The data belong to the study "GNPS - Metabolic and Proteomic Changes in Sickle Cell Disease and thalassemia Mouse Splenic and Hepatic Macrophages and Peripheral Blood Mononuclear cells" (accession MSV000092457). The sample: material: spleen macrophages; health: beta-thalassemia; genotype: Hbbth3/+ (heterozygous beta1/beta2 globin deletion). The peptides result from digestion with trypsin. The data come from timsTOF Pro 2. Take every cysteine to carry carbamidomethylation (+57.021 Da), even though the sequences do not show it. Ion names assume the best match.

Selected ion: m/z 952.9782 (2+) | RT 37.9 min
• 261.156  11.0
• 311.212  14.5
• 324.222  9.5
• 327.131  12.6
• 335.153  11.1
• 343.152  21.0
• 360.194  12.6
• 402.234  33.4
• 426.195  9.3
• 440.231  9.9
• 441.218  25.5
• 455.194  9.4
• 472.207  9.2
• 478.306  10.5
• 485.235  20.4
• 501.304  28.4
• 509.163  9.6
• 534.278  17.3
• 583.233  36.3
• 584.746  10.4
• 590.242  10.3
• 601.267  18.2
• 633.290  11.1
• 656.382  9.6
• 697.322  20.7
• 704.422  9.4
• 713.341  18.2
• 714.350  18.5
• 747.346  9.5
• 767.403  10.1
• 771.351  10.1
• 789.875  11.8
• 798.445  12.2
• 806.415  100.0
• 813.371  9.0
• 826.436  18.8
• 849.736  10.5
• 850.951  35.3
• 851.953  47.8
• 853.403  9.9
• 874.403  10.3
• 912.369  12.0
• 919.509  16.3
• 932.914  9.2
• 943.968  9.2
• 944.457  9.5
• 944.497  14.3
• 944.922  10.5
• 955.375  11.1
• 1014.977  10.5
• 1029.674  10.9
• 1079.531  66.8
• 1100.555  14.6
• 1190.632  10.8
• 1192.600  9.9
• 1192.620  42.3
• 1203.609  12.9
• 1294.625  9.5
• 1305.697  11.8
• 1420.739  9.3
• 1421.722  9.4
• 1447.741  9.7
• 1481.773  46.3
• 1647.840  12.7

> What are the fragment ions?
806.415: y7; 919.509: y8 +I; 1079.531: y9 +C; 1192.620: y10 +I; 1305.697: y11 +L; 1420.739: y12 +D; 767.403: y13^2 +L; 1647.840: y14 +N; 485.235: b4; 713.341: b6 +DL; 826.436: b7 +I; 583.233: b5-NH3; 943.968: precursor-H2O^2; 944.457: precursor-NH3^2; 472.207: internal ENLD

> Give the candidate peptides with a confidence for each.
QENLDLICIPTSFQAR
P(correct): 99%
Other candidates: none close

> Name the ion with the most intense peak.
The m/z 806.415 peak is y7, meaning the last 7 residues (PTSFQAR), charge 1+.

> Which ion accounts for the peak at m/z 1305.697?
Peak m/z 1305.697 -> y11: the last 11 residues (LICIPTSFQAR), charge 1+.

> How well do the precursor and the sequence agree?
Error -2.3 ppm vs. calculated m/z 952.9804.

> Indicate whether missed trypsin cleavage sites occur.
Zero missed sites.